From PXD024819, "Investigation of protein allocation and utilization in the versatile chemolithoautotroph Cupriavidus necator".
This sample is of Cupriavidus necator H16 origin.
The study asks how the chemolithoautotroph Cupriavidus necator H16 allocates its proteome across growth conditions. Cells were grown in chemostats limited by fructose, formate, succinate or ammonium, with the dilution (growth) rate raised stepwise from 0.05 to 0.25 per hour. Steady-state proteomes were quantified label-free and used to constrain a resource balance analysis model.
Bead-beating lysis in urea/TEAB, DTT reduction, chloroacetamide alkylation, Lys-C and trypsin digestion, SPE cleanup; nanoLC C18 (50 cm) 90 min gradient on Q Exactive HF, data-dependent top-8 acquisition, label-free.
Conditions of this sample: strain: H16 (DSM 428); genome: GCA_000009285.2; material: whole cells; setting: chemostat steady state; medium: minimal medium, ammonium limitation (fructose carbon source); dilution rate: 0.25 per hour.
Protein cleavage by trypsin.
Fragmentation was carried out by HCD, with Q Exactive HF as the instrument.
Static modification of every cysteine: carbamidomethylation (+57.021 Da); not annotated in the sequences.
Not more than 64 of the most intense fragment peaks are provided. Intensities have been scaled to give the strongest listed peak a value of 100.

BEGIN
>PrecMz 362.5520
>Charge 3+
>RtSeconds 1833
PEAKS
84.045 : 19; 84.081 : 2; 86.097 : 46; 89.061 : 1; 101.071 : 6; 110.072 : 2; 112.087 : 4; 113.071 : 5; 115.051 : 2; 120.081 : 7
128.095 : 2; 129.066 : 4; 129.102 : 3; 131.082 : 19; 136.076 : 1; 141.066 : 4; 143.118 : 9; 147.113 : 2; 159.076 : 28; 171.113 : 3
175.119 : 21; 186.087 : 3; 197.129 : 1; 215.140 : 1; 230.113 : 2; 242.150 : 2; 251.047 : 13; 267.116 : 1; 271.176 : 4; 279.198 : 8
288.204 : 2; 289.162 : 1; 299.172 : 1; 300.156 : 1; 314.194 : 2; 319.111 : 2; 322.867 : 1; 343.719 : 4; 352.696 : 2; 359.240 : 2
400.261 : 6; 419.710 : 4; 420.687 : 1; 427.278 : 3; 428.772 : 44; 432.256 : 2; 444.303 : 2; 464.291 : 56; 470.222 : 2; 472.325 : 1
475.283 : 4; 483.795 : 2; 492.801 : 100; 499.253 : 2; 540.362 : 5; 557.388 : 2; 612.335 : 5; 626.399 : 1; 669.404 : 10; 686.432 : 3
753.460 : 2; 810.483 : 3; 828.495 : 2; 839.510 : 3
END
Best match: TGAGIELLRR, secure, 99%
Formula: C46H84N16O14 | Error: -1.0 ppm | Intensity explained: 83% | Bond coverage: 8 of 9 | Protein match: tRNA modification GTPase MnmE (mnmE, Q0KFG6) | Protein's organism: Cupriavidus necator | Residues the ladder does not order: L8-R9
Annotation: y9++ (492.80), y8++ (464.29), immonium L/I (86.10), y7++ (428.77), b2 (159.08), y1 (175.12), immonium E-H2O (84.05), a2 (131.08), y5-NH3 (669.40), int(GI-CO) (143.12), y4++ (279.20), int(GA-CO) (101.07), y6++ (400.26), y4-NH3 (540.36), immonium R-NH3 (112.09), y5++ (343.72), int(GA) (129.07), b2-H2O (141.07), y3-NH3 (427.28), int(GI) (171.11), y5 (686.43), y7-NH3 (839.51), int(GAG) (186.09), b3 (230.11), y4 (557.39), y3 (444.30), y2-NH3 (314.19), int(AGI) (242.15), y9-H2O++ (483.80), int(GAGI) (299.17), int(GIE) (300.16)